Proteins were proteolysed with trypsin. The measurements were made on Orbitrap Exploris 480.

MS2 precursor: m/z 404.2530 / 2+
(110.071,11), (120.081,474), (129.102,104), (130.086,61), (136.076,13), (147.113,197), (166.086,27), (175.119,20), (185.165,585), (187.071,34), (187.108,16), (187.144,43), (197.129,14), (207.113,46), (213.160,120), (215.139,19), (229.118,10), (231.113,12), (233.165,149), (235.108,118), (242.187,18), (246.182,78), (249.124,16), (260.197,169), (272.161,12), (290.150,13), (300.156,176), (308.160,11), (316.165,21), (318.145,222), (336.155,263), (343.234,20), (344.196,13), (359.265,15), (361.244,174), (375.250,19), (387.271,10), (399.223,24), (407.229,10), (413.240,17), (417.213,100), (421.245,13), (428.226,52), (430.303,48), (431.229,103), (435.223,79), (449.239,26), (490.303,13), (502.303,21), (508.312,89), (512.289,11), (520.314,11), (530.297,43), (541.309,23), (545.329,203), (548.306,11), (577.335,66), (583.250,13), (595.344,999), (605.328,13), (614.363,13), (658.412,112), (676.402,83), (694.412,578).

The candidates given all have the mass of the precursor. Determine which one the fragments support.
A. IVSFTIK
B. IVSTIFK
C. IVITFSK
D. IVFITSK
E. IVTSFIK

A
Ion types: b and y; matched: 8 for A, 5 for B, 4 for C, 4 for D and 6 for E.

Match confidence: very strong
Assigned peaks: 120.08 immonium F, 129.10 y1-H2O, 130.09 y1-NH3, 147.11 y1, 185.17 a2, 187.11 int VS, 187.14 int TI-CO, 197.13 int TI-H2O, 207.11 int SF-CO, 213.16 b2, 215.14 int TI, 231.11 int FT-H2O, 235.11 int SF, 242.19 y2-H2O, 249.12 int FT, 260.20 y2, 318.15 int SFT-H2O, 336.16 int SFT, 343.23 y3-H2O, 361.24 y3, 435.22 int VSFT, 449.24 int SFTI, 490.30 y4-H2O, 508.31 y4, 520.31 a5, 530.30 b5-H2O, 548.31 b5, 577.34 y5-H2O, 595.34 y5, 676.40 y6-H2O, 694.41 y6